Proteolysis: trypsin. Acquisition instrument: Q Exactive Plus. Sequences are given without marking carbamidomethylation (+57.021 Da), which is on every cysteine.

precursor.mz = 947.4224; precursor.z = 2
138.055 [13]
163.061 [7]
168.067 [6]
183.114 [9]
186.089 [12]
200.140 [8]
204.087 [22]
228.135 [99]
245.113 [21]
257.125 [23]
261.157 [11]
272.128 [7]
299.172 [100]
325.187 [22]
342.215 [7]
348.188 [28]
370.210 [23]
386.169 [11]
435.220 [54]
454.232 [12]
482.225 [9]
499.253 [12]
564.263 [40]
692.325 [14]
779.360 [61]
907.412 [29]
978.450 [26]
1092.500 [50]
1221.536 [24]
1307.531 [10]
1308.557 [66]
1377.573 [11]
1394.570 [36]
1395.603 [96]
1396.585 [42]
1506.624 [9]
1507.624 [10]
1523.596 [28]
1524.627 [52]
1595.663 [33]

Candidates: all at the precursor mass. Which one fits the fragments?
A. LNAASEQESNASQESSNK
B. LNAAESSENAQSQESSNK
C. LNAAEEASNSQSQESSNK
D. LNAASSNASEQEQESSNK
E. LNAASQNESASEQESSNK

Chosen: B (LNAAESSENAQSQESSNK). Matches among the b and y ions: 12 for A, 18 for B, 14 for C, 10 for D and 10 for E.

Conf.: secure, 99%
Fragment annotation:
- 261.157: y2 +NK
- 348.188: y3 +S
- 435.220: y4 +S
- 564.263: y5 +E
- 692.325: y6 +Q
- 779.360: y7 +S
- 907.412: y8 +Q
- 978.450: y9 +A
- 1092.500: y10 +N
- 1221.536: y11 +E
- 1308.557: y12 +S
- 1395.603: y13 +S
- 1524.627: y14 +E
- 1595.663: y15 +A
- 228.135: b2 +LN
- 299.172: b3 +A
- 370.210: b4 +A
- 499.253: b5 +E
- 1377.573: y13-H2O
- 1506.624: y14-H2O
- 1507.624: y14-NH3
- 482.225: b5-NH3
- 200.140: a2
- 342.215: a4
- 186.089: internal NA
- 257.125: internal NAA
- 386.169: internal NAAE